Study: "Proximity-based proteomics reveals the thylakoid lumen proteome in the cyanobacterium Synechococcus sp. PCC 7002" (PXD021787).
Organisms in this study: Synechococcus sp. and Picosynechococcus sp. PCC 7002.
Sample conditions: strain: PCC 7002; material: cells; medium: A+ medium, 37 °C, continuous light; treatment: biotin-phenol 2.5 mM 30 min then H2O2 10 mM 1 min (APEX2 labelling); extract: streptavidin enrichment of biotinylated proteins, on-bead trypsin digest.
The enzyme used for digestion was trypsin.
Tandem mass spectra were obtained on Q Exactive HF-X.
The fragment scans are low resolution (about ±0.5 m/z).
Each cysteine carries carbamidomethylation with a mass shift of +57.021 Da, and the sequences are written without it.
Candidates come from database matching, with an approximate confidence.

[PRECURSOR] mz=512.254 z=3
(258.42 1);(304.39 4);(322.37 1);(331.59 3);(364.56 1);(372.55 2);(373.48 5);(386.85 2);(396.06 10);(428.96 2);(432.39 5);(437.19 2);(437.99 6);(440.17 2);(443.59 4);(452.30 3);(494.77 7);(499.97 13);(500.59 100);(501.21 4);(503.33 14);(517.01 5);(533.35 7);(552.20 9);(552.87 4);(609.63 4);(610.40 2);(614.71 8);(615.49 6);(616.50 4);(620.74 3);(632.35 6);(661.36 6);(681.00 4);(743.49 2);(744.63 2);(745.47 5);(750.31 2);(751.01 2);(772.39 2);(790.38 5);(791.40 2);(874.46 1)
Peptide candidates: {"QAVDAFIEQTQER": "99%"}
Modified residues: none
Calculated monoisotopic mass: 1533.7423 Da
Explained intensity: 22%
Bonds covered: 6 of 12
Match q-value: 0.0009
Precursor neutral mass: 1533.740 Da
Residues the ladder does not order: Q1-F6, Q11-E12
Fragment assignments: 432.39 is y3, 533.35 is y4, 661.36 is y5, 790.38 is y6, 396.06 is y6^2, 452.30 is y7^2, 632.35 is b6, 745.47 is b7, 874.46 is b8, 681.00 is b12^2, 552.20 is b10^2 or y9-H2O^2, 791.40 is y6+i